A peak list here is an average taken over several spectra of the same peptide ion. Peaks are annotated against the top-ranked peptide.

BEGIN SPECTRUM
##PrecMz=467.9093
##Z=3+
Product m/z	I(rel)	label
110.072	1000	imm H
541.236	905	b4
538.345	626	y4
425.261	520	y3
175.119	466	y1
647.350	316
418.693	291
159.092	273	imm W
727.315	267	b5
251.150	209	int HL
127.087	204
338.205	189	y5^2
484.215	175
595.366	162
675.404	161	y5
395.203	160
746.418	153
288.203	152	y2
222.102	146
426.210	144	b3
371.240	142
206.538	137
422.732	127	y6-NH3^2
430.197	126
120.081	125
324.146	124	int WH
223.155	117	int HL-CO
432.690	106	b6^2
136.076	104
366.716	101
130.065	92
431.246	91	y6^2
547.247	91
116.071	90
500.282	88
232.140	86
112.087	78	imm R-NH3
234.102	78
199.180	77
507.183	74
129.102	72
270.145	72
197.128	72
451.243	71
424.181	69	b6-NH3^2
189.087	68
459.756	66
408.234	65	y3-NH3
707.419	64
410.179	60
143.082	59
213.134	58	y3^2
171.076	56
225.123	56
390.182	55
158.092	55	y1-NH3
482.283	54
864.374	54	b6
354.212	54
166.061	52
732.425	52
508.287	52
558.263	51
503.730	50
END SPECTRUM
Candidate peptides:
  [+57.0215]-RPDDWHLHLR (prob. 80%)
  RPD[+57.0215]DWHLHLR (prob. 20%)
These differ only in where the modification sits.
Source protein: Dihydroorotase (pyrC, P05020) | Location: 12-21

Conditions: The biological source of the sample is Escherichia coli. Fragment ions were generated by HCD.